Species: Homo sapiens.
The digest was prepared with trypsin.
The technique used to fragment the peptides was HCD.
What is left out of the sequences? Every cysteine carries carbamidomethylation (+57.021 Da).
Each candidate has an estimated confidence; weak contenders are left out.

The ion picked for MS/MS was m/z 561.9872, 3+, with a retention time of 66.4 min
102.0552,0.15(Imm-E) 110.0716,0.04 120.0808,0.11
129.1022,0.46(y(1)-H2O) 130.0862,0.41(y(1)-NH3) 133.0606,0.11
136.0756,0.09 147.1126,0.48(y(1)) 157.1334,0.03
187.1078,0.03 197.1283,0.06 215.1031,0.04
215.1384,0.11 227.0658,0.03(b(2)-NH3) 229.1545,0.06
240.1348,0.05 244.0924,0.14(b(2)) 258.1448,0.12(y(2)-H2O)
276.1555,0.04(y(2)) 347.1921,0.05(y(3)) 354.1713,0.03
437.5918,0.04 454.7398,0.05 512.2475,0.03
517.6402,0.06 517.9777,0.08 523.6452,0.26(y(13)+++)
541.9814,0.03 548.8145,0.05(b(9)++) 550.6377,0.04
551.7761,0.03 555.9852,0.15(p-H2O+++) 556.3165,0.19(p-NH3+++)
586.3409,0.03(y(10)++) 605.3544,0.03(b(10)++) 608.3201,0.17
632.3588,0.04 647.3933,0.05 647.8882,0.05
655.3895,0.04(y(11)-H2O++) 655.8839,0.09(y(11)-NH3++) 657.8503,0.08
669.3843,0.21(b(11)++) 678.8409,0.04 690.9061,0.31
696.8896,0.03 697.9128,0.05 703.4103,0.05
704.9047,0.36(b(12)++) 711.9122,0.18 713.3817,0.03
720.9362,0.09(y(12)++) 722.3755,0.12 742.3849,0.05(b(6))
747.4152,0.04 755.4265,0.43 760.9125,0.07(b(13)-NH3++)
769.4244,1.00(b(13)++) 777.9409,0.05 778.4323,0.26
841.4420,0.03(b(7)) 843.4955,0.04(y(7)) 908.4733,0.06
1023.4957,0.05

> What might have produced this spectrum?
DQLRTQVVRLQAEK
Match probability: 99%